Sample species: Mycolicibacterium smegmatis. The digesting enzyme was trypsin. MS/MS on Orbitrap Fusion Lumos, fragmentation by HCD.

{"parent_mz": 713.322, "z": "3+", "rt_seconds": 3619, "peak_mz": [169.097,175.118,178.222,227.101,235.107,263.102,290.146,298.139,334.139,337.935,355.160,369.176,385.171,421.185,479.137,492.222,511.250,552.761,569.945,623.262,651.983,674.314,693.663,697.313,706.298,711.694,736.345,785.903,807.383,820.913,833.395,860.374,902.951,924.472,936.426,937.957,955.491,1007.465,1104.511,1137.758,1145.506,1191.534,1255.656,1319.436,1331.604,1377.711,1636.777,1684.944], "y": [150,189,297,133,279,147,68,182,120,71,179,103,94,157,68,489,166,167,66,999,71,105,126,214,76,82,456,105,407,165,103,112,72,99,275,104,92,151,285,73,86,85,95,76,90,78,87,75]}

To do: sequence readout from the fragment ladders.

The precursor appears at m/z 713.322 with charge 3+; its neutral mass is 2136.944 Da.

The y ladder begins at 19.018 (water plus a proton) and is read from the C-terminus:
y1 175.118: +156.100 = R
y2 290.146: +115.028 = D
y3 421.185: +131.039 = M
y4 492.222: +71.037 = A
y5 623.262: +131.040 = M
y6 736.345: +113.083 = L/I
y7 807.383: +71.038 = A
y8 936.426: +129.043 = E
y9 1007.465: +71.039 = A
y10 1104.511: +97.046 = P
y11 1191.534: +87.023 = S
The gap from the last y ion to the whole peptide (MH+) is 946.42, which corresponds to a stretch that the mass alone does not identify

b series read N-terminus first; origin at a proton (1.007):
b? 697.313: +696.306 = a stretch that the mass alone does not identify
b? 860.374: +163.061 = Y

b 860.374 plus y 1191.534 differs from the neutral mass plus two protons by 87.05 = S

These singly charged ions give only part of the sequence: {696.306}YSSPAEALMAMDR. L stands for leucine or isoleucine, which have the same mass.

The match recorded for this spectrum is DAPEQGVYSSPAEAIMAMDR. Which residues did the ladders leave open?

696.306 Da is DAPEQGV, whose residues add up to 696.308.
The whole peptide comes to 2136.946 Da, against 2136.944 measured.

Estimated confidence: almost certain
Annotation:
* 169.097 = internal-AP
* 175.118 = y1+
* 227.101 = internal-PE
* 290.146 = y2+
* 298.139 = internal-APE
* 355.160 = internal-PEQ
* 369.176 = internal-PAEA
* 385.171 = internal-SPAE
* 421.185 = y3+
* 492.222 = y4+
* 511.250 = internal-PEQGV
* 552.761 = y10++
* 623.262 = y5+
* 674.314 = internal-PEQGVY
* 697.313 = b7+
* 736.345 = y6+
* 807.383 = y7+
* 860.374 = b8+
* 936.426 = y8+
* 1007.465 = y9+
* 1104.511 = y10+
* 1191.534 = y11+